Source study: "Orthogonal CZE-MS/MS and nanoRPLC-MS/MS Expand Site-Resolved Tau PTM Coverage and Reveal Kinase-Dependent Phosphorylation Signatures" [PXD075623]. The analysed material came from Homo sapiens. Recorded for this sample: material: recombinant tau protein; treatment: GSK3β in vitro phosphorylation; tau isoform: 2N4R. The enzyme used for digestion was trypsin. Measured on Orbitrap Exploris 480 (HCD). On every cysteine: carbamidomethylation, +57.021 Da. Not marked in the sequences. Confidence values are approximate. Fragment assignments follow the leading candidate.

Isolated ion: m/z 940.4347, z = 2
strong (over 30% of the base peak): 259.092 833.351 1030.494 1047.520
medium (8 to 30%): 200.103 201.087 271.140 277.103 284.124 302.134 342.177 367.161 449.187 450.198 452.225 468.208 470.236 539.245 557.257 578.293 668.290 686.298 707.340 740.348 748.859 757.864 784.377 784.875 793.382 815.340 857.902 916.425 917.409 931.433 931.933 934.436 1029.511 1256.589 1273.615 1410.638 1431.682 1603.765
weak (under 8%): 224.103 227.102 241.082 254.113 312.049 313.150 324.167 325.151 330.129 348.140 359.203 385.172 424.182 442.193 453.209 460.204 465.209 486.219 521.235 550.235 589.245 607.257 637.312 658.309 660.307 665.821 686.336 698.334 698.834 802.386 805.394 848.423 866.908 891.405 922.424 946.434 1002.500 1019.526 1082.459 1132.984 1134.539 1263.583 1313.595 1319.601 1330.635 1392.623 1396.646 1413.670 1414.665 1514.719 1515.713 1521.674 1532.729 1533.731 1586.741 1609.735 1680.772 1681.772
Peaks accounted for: b2 (200.10), AE internal (201.09), PE internal (227.10), b3-NH3 (254.11), y2-H2O (259.09), b3 (271.14), y2 (277.10), PEG internal (284.12), TAE internal (302.13), b4-H2O (324.17), b4-NH3 (325.15), y3-H2O (330.13), b4 (342.18), y3 (348.14), PEGT internal (385.17), y4 (449.19), b5-H2O (452.23), b5-NH3 (453.21), PHTE internal (465.21), b5 (470.24), PEGTT internal (486.22), y5 (550.24), PEGTTA internal (557.26), PHTEI internal (578.29), y6-H2O (589.25), y6 (607.26), b12²⁺ (637.31), b13²⁺ (665.82), b7-H2O (686.34), b14-H2O²⁺ (707.34), b15-H2O²⁺ (757.86), b16-H2O²⁺ (793.38), b16²⁺ (802.39), b8 (805.39), y8-H2O (815.34), y8 (833.35), b17-H2O²⁺ (857.90), b17²⁺ (866.91), b9-H2O (916.43), b9-NH3 (917.41), precursor-H2O²⁺ (931.43), precursor-H2O²⁺ iso1 (931.93), b9 (934.44), y9 (946.43), a10 (1019.53), b10-H2O (1029.51), b10-NH3 (1030.49), b10 (1047.52), b12-NH3 (1256.59), b12 (1273.62), y12 (1313.60), b13 (1330.64), y13-H2O (1392.62), y13 (1410.64), b14-H2O (1413.67), b14-NH3 (1414.67), b14 (1431.68), b15-H2O (1514.72), b15-NH3 (1515.71), y14-NH3 (1521.67), b15 (1532.73), b15 iso1 (1533.73), b16-NH3 (1586.74), b16 (1603.77), y15 (1609.74), y16 (1680.77), y16 iso1 (1681.77)
Proposed peptide: QAAAQPHTEIPEGTTAEE (firm)
Modified residues: none
Mass error: -2.5 ppm
Share of listed intensity explained: 79%
Backbone bonds with an ion: 14 of 17
Organism: Homo sapiens